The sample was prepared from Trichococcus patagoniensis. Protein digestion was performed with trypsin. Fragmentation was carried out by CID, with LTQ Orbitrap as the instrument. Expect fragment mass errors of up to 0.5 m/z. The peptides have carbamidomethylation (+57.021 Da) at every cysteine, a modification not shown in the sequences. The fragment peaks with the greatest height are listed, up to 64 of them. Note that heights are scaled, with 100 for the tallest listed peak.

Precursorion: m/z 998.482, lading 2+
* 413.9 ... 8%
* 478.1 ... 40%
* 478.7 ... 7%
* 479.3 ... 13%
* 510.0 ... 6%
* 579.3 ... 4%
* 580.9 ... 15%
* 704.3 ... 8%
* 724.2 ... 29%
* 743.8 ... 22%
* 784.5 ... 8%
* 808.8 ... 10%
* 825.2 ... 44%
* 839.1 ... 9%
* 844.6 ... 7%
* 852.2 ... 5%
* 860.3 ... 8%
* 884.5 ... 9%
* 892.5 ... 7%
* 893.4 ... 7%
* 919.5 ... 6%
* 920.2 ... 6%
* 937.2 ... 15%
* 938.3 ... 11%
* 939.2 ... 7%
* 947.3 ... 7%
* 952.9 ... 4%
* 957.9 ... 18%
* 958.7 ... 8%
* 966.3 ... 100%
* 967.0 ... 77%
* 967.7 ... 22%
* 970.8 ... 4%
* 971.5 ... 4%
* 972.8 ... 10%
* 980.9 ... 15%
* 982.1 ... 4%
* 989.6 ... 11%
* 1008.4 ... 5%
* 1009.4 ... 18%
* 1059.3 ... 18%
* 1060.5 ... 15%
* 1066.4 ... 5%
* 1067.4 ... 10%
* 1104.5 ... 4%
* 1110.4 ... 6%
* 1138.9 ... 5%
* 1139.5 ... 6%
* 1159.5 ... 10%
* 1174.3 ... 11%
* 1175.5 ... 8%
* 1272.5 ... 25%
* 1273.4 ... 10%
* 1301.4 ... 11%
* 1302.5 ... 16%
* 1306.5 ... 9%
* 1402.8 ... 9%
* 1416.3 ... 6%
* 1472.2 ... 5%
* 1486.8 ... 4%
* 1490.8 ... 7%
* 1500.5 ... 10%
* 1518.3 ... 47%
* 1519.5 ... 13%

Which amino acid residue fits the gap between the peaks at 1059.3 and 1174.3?
Gap 115.0: aspartate (D), residue mass 115.0.

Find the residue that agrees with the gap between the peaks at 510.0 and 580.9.
The interval measures 70.9 and matches alanine (A), residue mass 71.0.

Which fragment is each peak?
478.1 → y4
510.0 → b5
580.9 → b6
724.2 → y6
743.8 → y13++
839.1 → y7
892.5 → y16++
920.2 → b9-NH3
937.2 → b9
938.3 → b9 M+1
966.3 → a10
989.6 → precursor-H2O++
1059.3 → y9
1060.5 → y9 M+1
1139.5 → b11-H2O
1174.3 → y10
1272.5 → b12
1273.4 → b12 M+1
1302.5 → y11
1500.5 → b14-H2O
1518.3 → b14
1519.5 → b14 M+1

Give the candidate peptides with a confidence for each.
(-17.03)-QTPAEALKDGYDFVPM(+15.99)SK, 0.99

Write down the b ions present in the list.
b5, b6, b9, b12 and b14.

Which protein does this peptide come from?
Carbon starvation protein CstA (C8U37_12813, A0A2T5I9I1), residues 33 to 50.

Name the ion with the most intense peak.
m/z 966.3 is due to a10, that is, the first 10 residues (QTPAEALKDG), charge 1+, minus CO.

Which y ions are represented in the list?
y4, y6, y7, y9, y10, y11, y13 and y16.